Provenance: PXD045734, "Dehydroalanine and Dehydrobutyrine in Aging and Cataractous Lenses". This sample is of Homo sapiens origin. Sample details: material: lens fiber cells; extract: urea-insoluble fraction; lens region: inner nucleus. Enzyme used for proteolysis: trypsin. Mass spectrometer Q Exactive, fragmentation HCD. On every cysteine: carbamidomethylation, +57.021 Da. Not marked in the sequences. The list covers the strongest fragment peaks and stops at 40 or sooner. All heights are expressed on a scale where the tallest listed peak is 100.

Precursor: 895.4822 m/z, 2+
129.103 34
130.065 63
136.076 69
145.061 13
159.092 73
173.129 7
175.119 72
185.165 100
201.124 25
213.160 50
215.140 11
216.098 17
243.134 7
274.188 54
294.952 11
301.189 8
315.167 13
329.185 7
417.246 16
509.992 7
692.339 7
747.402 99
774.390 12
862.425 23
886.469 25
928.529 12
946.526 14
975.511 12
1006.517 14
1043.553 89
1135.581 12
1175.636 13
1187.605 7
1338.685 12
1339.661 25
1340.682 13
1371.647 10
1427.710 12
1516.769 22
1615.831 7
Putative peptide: [Gln->pyro-Glu]-QSLFRTVLDSGISEVR
Confidence in the match: 0.90
Backbone bonds with an ion: 7 of 15
Protein: Alpha-crystallin A chain (CRYAA, P02489)
Location: 50-65
Observed mass: 1788.950 Da
Fragment ions:
m/z 175.119: y1
m/z 274.188: y2
m/z 747.402: y7
m/z 862.425: y8
m/z 886.469: prec-H2O^2+
m/z 928.529: b8
m/z 975.511: y9
m/z 1043.553: b9
m/z 1175.636: y11
m/z 1187.605: b11
m/z 1516.769: b14
m/z 1615.831: b15